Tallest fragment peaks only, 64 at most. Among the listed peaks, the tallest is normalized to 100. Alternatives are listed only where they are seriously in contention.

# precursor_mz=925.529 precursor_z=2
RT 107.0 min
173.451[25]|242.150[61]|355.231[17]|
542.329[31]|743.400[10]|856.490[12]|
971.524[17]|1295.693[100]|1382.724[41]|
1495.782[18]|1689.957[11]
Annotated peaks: 542.329 is y5, 743.400 is y7 +NS, 856.490 is y8 +I, 971.524 is y9 +D, 1295.693 is y12 +PQV, 1382.724 is y13 +S, 1495.782 is y14 +L, 242.150 is b2 +LQ, 355.231 is b3 +L
Peptide call: LQLLSPQVDINSPINAK
Conf.: 0.90
Cleavages seen: 8 of 16; Organism: Homo sapiens; Measured neutral mass: 1849.043 Da

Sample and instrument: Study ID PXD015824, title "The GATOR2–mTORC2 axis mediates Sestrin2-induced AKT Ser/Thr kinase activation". The specimen is from Homo sapiens. The study asks how Sestrin2 activates AKT in liver cells and whether it acts through GATOR2 and mTORC2. HepG2 cells were transduced with adenovirus expressing GFP (control) or Flag-Sestrin2, and Flag immunoprecipitates were analysed by LC-MS/MS to identify Sestrin2 interaction partners. Sample conditions: strain: HepG2; material: cell lysate; extract: anti-Flag pull-down; time: 24 h after adenovirus. The sample was digested using trypsin. How were the spectra acquired? On Orbitrap Fusion, using HCD.